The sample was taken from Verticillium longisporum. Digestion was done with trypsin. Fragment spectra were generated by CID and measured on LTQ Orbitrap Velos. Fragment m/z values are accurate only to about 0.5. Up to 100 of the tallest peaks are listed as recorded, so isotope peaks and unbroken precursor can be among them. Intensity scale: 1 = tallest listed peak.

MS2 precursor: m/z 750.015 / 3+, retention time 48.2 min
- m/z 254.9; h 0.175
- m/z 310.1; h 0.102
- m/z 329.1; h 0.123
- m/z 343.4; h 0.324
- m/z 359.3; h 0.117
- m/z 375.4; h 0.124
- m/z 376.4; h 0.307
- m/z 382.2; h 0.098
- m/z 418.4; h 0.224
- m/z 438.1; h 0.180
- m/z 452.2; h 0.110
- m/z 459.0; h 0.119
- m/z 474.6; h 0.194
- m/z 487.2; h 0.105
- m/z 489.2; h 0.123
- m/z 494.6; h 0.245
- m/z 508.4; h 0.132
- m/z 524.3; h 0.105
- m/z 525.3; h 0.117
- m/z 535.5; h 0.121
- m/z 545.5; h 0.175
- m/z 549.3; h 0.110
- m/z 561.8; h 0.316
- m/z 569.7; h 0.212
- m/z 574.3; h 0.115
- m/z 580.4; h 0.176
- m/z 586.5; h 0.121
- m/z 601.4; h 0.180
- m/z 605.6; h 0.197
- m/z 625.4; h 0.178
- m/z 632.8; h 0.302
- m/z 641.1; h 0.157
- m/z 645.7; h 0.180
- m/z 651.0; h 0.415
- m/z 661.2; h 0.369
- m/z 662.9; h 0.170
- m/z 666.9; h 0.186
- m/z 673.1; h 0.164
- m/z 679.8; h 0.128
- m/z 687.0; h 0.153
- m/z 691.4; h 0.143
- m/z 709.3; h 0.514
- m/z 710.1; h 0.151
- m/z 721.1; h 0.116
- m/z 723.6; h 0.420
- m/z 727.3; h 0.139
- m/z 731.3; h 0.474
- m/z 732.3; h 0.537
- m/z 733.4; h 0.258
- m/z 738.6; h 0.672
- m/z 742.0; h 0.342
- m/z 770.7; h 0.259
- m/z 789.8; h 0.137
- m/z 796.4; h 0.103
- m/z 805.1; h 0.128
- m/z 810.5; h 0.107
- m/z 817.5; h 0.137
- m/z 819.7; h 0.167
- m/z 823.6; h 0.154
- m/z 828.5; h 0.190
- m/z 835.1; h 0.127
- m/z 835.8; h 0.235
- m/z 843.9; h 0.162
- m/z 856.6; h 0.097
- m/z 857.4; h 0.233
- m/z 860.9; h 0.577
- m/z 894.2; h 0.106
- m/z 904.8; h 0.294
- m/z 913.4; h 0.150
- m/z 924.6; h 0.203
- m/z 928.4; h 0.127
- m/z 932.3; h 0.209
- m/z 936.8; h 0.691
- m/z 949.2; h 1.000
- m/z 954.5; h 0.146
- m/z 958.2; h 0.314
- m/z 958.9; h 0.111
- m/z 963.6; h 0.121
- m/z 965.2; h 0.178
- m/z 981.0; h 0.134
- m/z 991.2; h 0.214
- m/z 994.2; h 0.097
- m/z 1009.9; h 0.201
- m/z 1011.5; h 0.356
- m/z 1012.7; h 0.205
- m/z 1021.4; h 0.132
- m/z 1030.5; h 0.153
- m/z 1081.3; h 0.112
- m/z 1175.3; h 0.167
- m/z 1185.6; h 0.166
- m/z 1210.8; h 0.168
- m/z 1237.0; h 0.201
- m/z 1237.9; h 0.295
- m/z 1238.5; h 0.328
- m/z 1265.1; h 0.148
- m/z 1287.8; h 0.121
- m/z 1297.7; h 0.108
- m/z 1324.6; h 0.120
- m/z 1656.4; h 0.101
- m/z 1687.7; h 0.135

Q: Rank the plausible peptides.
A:
1. VAYPQTEAYDVSNTFWSNR [almost certain]

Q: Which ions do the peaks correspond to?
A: y3 376.4, y5 709.3, y6 810.5, y7 924.6, y8 1011.5, y16++ 958.2, b12 1324.6, b12++ 662.9, b14++ 770.7, b15++ 843.9, b16++ 936.8, y3-NH3 359.3, y5-H2O 691.4, y16-H2O++ 949.2

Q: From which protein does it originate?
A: FAD-binding PCMH-type domain-containing protein (BN1723_013091, A0A0G4LNV3), residues 311 to 329 (shared; other genes: 1).

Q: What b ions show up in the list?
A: b12, b14, b15 and b16.

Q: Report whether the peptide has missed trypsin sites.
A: None.

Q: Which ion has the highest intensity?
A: The ion y16-H2O++ gives the peak at m/z 949.2; it corresponds to the last 16 residues (PQTEAYDVSNTFWSNR), charge 2+ after loss of water.